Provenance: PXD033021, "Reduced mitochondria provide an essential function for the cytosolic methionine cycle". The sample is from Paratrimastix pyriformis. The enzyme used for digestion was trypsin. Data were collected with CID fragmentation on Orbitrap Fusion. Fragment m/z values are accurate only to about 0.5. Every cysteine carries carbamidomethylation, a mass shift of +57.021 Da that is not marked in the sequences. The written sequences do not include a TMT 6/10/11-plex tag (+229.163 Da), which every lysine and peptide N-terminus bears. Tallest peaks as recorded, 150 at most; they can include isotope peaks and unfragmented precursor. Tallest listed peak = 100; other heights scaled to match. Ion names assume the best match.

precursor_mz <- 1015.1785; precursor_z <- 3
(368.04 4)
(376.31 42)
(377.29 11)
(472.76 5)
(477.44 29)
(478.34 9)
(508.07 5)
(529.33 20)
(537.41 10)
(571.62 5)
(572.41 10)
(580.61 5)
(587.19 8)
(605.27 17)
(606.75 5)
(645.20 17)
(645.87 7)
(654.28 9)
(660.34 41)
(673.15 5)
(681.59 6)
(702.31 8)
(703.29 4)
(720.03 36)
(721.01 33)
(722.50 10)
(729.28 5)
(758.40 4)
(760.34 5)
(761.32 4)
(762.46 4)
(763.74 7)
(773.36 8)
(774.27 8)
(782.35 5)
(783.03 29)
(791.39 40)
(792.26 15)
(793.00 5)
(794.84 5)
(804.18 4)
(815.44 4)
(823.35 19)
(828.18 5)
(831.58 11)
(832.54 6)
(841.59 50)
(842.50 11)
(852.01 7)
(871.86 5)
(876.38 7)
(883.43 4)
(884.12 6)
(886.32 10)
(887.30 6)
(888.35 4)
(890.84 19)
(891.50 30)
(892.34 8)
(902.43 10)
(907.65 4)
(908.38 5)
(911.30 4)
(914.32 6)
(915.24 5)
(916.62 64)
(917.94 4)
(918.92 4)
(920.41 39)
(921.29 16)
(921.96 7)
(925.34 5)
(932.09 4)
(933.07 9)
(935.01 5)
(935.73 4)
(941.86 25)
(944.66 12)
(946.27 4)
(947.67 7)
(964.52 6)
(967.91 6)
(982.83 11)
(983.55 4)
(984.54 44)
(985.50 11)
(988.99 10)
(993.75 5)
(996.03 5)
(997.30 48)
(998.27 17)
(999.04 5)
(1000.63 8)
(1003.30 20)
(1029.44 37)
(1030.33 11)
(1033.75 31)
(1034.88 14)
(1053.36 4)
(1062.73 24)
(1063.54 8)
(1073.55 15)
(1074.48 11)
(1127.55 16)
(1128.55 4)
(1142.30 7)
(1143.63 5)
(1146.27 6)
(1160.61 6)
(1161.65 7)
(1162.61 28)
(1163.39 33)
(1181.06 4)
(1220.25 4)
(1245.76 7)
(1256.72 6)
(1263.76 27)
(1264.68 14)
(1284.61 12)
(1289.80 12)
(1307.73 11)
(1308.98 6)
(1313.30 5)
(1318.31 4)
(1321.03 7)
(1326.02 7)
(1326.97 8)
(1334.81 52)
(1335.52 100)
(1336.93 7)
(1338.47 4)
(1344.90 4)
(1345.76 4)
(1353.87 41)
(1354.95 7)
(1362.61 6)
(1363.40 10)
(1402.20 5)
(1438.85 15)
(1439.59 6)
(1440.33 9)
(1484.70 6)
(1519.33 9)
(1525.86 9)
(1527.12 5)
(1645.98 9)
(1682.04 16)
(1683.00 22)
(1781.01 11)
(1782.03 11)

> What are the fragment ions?
y1 (376.31) | y1+i (377.29) | y2 (477.44) | y2+i (478.34) | y3 (605.27) | b5 (645.20) | b12(2+) (720.03) | b6 (760.34) | y5-H2O (773.36) | b14-H2O(2+) (783.03) | y5 (791.39) | y5+i (792.26) | b7 (831.58) | b15(2+) (841.59) | b16(2+) (890.84) | y6-H2O (902.43) | y6 (920.41) | y6+i (921.29) | b17(2+) (941.86) | b8 (944.66) | b18-H2O(2+) (997.30) | y7 (1033.75) | y7+i (1034.88) | b19(2+) (1062.73) | b9 (1073.55) | b9+i (1074.48) | b10 (1160.61) | y8 (1162.61) | y9-H2O (1245.76) | y9 (1263.76) | y9+i (1264.68) | b11 (1307.73) | b24(2+) (1334.81) | y10 (1362.61) | y24-H2O(2+) (1363.40) | b12 (1438.85) | b13 (1525.86) | b16 (1781.01) | b16+i (1782.03)

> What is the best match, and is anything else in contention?
#1 AAADSDALESFMSGVVTEIEADQTK | 0.99

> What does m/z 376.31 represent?
That's y1 at m/z 376.31, in other words the last residue (K), charge 1+.

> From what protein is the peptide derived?
SET and MYND domain-containing protein (PAPYR_5895, A0ABQ8UGG0), residues 1384 to 1408.